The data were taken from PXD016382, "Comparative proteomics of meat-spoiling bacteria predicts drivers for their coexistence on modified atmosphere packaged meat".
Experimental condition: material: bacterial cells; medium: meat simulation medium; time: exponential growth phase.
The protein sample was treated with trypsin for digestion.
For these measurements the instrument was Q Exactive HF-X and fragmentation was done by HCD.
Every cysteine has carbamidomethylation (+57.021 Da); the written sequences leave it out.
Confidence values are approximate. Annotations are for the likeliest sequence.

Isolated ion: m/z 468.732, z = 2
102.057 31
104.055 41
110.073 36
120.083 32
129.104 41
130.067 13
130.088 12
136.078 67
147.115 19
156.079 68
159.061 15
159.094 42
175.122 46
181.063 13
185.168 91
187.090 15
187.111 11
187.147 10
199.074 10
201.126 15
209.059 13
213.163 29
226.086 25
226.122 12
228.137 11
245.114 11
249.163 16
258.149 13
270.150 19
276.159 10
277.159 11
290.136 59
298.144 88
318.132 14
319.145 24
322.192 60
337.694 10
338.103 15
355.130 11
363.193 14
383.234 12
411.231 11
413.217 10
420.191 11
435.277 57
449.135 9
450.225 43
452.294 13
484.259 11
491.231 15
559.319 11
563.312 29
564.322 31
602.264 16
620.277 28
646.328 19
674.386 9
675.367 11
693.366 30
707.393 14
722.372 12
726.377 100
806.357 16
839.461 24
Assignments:
- 175.12: y1
- 322.19: y2
- 435.28: y3
- 564.32: y4
- 693.37: y5
- 226.09: b2-H2O
- 355.13: b3-H2O
- 102.06: a1
- 120.08: immonium F
First choice: ENEELFR (99%)
Modifications: none; Elemental formula: C40H61N11O15; Calculated mass: 935.4349 Da; Intensity explained: 20%; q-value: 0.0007; Stretches of unproven order: E1-N2
Likely interfering peptide: MWEATYH [z=2] - y1 156.08, b2 318.13, y2 319.15, y3 420.19, y4 491.23, y5 620.28, y6 806.36